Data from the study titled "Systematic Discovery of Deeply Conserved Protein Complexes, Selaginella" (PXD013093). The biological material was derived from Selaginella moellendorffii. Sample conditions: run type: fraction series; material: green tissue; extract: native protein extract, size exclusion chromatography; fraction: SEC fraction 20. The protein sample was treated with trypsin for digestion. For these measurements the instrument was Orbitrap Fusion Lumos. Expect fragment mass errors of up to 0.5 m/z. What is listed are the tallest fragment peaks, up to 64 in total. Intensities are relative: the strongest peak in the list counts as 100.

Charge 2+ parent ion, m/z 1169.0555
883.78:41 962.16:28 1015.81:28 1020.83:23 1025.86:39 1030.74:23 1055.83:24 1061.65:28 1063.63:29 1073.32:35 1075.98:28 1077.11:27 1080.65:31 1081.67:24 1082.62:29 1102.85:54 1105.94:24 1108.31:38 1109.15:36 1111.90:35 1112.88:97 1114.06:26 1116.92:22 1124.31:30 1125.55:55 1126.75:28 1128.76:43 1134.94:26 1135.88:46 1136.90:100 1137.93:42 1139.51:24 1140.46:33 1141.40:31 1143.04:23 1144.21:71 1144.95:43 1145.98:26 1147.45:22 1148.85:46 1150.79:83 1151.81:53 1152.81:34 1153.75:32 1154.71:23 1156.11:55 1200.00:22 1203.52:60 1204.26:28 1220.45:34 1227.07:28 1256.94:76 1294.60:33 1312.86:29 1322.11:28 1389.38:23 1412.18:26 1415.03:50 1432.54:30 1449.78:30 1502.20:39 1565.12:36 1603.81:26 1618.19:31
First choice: ALEM[Oxidation]EMDSSAGSSPATAAVLASPK - 0.50 or ALEMEM[Oxidation]DSSAGSSPATAAVLASPK - 0.40
Annotation under the best match: y11 (1025.86) | b10-H2O (1063.63) | b10 (1081.67) | y12 (1112.88) | y12 isotope (1114.06) | y13 (1200.00) | y14 (1256.94) | b13 (1312.86) | y16 (1415.03) | y17 (1502.20)